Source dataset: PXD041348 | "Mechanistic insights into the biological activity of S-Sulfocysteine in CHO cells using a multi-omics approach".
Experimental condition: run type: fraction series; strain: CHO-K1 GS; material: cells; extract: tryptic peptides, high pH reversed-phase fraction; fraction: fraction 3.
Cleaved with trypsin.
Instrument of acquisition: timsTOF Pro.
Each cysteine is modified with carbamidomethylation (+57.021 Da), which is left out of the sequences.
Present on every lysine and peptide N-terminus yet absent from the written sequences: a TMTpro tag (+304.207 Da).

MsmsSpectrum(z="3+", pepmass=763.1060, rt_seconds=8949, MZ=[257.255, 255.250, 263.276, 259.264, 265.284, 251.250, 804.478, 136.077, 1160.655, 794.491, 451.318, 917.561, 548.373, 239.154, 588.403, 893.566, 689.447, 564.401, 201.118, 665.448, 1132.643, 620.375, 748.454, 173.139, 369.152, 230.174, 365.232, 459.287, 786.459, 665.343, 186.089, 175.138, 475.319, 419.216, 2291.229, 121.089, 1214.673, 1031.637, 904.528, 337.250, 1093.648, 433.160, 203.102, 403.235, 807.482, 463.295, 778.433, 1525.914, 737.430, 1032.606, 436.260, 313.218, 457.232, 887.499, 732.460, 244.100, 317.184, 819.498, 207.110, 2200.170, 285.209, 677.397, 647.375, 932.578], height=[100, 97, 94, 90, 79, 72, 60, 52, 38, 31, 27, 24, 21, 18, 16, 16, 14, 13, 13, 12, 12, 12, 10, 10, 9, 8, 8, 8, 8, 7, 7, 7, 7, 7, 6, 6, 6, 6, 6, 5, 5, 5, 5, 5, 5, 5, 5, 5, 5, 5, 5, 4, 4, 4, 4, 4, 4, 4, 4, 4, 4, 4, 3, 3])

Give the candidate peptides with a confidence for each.
LGLTDINEAYVETLK (confident)

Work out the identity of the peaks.
mz,ion
136.077,imm(Y)
451.318,y1
475.319,b2
564.401,y2
588.403,b3
665.448,y3
689.447,b4
786.459,b5-H2O
794.491,y4
804.478,b5
893.566,y5
917.561,b6
1160.655,b8
1214.673,b9-NH3

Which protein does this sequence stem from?
Cysteine protease (I79_005321, G3H4V8), residues 231 to 245 (not unique: other genes encoding it, 1).

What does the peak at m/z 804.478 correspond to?
m/z 804.478 is identified as b5, representing the first 5 residues (LGLTD), charge 1+.

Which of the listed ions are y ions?
y1, y2, y3, y4 and y5.

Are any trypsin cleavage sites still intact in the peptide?
Count: 0.